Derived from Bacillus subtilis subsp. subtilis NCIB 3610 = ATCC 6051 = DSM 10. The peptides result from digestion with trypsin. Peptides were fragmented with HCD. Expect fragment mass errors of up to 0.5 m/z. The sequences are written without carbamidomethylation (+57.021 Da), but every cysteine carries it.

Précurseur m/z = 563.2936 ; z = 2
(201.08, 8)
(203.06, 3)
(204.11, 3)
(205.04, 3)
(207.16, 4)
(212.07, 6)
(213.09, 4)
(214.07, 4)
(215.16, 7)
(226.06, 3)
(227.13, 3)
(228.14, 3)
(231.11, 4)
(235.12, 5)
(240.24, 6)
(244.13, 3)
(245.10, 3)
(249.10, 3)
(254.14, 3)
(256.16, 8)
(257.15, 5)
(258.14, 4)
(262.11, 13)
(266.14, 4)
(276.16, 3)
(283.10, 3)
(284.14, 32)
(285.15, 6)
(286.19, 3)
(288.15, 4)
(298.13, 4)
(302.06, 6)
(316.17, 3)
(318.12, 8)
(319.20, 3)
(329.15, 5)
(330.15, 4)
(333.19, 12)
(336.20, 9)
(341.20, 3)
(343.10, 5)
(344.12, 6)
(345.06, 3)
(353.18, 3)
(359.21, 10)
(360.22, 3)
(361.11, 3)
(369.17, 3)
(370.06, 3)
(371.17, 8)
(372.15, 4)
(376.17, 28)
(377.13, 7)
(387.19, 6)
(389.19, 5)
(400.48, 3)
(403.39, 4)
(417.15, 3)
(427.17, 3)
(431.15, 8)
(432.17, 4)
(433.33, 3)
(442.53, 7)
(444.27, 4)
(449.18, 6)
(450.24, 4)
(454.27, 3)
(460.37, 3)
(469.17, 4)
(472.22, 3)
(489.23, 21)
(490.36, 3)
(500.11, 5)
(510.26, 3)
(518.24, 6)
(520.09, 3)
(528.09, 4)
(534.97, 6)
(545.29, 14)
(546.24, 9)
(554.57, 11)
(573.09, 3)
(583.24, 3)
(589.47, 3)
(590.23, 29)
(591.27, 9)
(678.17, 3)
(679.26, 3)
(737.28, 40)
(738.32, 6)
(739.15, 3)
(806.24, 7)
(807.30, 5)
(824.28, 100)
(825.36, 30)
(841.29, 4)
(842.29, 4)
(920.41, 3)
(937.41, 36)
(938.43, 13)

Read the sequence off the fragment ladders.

Given a precursor m/z of 563.2936 and a charge of 2+, the neutral mass equals 1124.573 Da.

From a start of water plus a proton (19.018), the y ions read from the C-terminal end:
y2 262.11: +243.09 = a mass that would fit D + K/Q, or E + N, or G + W, or R + S
y3 376.17: +114.06 = N
y4 489.23: +113.06 = L/I
y5 590.23: +101.00 = T
y6 737.28: +147.05 = F
y7 824.28: +87.00 = S
y8 937.41: +113.13 = L/I
Last y -> MH+ (whole peptide): 188.17 = a mass that would fit G + M, or S + T

b ladder as read from the N-terminus, with a proton (1.007) as the base:
b 302.06: +301.05 = a mass that would fit D + W
b 389.19: +87.13 = S

The steps fix [gap 188.17]LSFTLN[gap 243.09], where a mass stands for residues that they leave open. I and L are not distinguished.

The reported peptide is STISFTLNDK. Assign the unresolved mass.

Gap 188.17 -> ST (188.080)
Gap 243.09 -> DK (243.122)
Total: 1124.571 Da calculated, 1124.573 Da from the precursor.

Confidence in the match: 99%
Fragment assignments: 262.11 y(2), 284.14 b(3)-H2O, 302.06 b(3), 361.11 a(4), 371.17 b(4)-H2O, 376.17 y(3), 377.13 y(3) isotope, 389.19 b(4), 489.23 y(4), 490.36 y(4) isotope, 518.24 b(5)-H2O, 590.23 y(5), 591.27 y(5) isotope, 737.28 y(6), 738.32 y(6) isotope, 824.28 y(7), 825.36 y(7) isotope, 920.41 y(8)-NH3, 937.41 y(8), 938.43 y(8) isotope